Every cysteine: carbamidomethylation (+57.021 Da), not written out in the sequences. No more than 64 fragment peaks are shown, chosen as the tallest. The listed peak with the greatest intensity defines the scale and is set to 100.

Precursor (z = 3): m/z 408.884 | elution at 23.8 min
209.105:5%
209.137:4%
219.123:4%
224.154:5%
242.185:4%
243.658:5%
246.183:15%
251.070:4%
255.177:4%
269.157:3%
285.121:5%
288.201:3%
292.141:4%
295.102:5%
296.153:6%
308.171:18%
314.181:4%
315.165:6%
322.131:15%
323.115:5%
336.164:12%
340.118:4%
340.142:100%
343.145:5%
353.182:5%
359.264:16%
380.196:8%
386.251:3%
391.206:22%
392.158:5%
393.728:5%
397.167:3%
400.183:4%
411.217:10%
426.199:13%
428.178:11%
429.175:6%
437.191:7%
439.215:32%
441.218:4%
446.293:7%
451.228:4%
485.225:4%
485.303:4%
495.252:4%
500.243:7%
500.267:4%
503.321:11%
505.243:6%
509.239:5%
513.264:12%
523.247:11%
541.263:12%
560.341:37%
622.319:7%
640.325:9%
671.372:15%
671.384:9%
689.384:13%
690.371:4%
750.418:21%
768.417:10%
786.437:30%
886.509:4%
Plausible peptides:
1. MAHVPEGGSLVK, 99%
Modified residues: none
Elemental formula: C53H89N15O16S
Monoisotopic mass: 1223.6332 Da
Bonds covered: 8 of 11
Neutral mass: 1223.630 Da
Residues the ladder does not order: M1-H3, V11-K12
What each peak is: 209.105 internal AH | 246.183 y2 | 308.171 internal AHV | 315.165 internal GGSL | 322.131 b3-H2O | 340.142 b3 | 359.264 y3 | 393.728 y8 2+ | 411.217 a4 | 428.178 internal PEGGS | 439.215 b4 | 446.293 y4 | 485.303 y5-H2O | 503.321 y5 | 541.263 internal PEGGSL | 560.341 y6 | 671.372 y7-H2O | 689.384 y7 | 768.417 y8-H2O | 786.437 y8

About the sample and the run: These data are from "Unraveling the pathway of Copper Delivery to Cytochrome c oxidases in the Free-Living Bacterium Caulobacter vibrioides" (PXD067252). The analysed material came from Caulobacter vibrioides NA1000. Sample conditions: strain: NA1000; material: whole cells. The digestion used trypsin. MS used: timsTOF Pro.